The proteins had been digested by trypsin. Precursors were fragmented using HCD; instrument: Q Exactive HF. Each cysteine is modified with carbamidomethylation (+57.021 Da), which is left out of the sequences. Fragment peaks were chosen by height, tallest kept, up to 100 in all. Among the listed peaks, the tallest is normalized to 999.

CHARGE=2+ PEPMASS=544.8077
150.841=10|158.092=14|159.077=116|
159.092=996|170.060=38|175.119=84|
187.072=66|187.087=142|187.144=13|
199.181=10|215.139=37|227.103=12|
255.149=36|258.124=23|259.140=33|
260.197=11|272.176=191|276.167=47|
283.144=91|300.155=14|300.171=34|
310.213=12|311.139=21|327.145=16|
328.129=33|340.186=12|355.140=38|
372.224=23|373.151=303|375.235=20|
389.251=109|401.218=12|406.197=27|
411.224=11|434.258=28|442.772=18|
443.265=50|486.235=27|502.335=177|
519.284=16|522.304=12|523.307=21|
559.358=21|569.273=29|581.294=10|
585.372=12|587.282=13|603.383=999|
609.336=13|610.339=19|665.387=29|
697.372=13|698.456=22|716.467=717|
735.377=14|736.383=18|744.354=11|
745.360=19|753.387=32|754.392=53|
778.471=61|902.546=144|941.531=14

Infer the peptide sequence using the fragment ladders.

The precursor has m/z 544.8077 and charge 2+, which gives a neutral mass of 1087.601 Da.

y series read C-terminus first; origin at water plus a proton (19.018):
y1 175.119: +156.101 = R
y2 276.167: +101.048 = T
y3 389.251: +113.084 = L/I
y4 502.335: +113.084 = L/I
y5 603.383: +101.048 = T
y6 716.467: +113.084 = L/I
y7 902.546: +186.079 = W
End of the y ladder to MH+: 186.06 = a gap that could be W, or A + D, or E + G

b ladder, starting at 1.007 for a proton, read from the N-terminus:
b? 187.072: +186.065 = a gap that could be W, or A + D, or E + G
b? 373.151: +186.079 = W
b? 486.235: +113.084 = L/I
b? 587.282: +101.047 = T

So far the sequence reads (186.065 Da)WLTLLTR, with masses in place of the unread parts. Any L could be I.

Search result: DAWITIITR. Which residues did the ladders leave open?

The gap of 186.065 is DA, calculated 186.064.
Calculated mass 1087.603 Da; observed 1087.601 Da.

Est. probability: 0.99
Assigned peaks: 603.383: y5, 159.092: imm. W, 716.467: y6, 373.151: b3, 272.176: internal-WI-CO, 502.335: y4, 902.546: y7, 159.077: a2, 389.251: y3, 175.119: y1, 187.072: b2, 443.265: y7-NH3++, 276.167: y2, 355.140: b3-H2O, 215.139: internal-IT, 300.171: internal-WI, 259.140: y2-NH3, 569.273: b5-H2O, 486.235: b4, 372.224: y3-NH3, 258.124: internal-AW, 698.456: y6-H2O, 442.772: y7-H2O++, 158.092: y1-NH3, 187.144: internal-IT-CO, 587.282: b5, 401.218: internal-WIT, 585.372: y5-H2O
Another precursor seems to contribute: TPELASYLGSSFSLR (3+), giving 375.235: y3, 522.304: y4, 609.336: y5, 753.387: y7